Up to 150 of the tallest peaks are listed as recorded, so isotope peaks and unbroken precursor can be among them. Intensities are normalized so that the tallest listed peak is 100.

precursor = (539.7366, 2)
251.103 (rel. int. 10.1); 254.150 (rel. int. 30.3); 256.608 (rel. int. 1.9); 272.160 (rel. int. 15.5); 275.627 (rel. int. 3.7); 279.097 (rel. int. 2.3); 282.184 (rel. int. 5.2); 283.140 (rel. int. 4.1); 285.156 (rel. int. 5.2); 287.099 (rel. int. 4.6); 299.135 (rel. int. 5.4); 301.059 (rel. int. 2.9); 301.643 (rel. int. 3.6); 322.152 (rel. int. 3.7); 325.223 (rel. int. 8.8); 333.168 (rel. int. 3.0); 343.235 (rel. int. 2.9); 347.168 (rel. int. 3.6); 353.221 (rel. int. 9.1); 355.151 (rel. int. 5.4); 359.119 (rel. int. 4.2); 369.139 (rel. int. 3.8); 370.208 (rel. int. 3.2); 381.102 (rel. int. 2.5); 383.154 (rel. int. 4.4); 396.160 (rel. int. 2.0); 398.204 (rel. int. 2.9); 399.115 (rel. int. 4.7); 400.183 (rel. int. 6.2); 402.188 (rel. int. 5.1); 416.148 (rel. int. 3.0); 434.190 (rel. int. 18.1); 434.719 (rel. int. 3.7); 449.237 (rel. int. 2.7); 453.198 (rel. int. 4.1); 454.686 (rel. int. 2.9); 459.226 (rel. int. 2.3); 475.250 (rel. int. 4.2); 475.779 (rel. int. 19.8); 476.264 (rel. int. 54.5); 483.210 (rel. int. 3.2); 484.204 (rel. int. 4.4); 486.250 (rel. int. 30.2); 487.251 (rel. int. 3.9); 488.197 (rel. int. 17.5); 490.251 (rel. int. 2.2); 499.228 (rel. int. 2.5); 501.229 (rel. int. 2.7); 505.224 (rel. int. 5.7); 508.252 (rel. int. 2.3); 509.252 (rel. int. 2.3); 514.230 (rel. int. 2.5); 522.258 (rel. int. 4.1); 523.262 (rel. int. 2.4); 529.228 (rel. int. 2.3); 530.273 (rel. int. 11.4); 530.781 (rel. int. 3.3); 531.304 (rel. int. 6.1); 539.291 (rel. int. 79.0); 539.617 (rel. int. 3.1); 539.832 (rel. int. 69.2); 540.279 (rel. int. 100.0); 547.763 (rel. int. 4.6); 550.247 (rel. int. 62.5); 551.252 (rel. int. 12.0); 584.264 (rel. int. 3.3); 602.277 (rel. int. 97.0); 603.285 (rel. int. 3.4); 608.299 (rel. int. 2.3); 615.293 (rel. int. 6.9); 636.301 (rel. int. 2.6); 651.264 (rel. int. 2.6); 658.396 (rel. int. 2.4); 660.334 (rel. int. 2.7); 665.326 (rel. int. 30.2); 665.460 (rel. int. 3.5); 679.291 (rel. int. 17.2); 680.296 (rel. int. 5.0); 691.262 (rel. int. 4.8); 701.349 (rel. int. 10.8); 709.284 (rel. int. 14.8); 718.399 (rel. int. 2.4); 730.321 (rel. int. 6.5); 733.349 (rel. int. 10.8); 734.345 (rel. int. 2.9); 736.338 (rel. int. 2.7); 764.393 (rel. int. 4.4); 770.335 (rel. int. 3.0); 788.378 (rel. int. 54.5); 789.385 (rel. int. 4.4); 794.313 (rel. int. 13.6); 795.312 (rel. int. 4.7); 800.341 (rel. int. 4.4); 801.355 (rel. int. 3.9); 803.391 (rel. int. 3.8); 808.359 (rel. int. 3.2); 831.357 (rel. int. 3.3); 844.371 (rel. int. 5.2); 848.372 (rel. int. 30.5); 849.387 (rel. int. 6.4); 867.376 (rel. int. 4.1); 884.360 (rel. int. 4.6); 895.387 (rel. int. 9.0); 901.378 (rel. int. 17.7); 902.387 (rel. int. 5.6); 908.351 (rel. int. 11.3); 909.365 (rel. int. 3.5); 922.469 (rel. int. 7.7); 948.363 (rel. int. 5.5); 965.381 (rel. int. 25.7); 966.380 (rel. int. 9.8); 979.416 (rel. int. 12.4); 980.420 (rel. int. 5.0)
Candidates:
1. LGNDEPMM(+15.99)R: 75%
2. LGNDEPM(+15.99)MR: 20%
Same sequence; the site is what is uncertain.
Protein match: Protein RecA 2 (recA2, P48292)
Measured neutral mass: 1077.459 Da
Marked peaks under the best match:
322.152  y2+
453.198  y3+
550.247  y4+
275.627  y4++
679.291  y5+
794.313  y6+
908.351  y7+
454.686  y7++
965.381  y8+
285.156  b3+
400.183  b4+
529.228  b5+
486.250  y4-CH4SO+
615.293  y5-CH4SO+
730.321  y6-CH4SO+
901.378  y8-CH4SO+
948.363  y8-NH3+
383.154  b4-NH3+
501.229  a5+
487.251  y4-CH4SO+ isotope
551.252  y4+ isotope
680.296  y5+ isotope
795.312  y6+ isotope
902.387  y8-CH4SO+ isotope
966.380  y8+ isotope

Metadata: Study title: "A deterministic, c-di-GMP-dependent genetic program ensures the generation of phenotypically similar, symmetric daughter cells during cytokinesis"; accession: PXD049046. This sample is of Myxococcus xanthus origin. Recorded for this sample: material: cells; treatment: biotin 100 µM and cephalexin 35 µg/ml; time: 4 h; medium: 1% CTT liquid medium; extract: streptavidin enrichment of biotinylated proteins, on-bead tryptic digest. Protease for the digest: trypsin. Which instrument and fragmentation? Orbitrap Exploris 480 and HCD.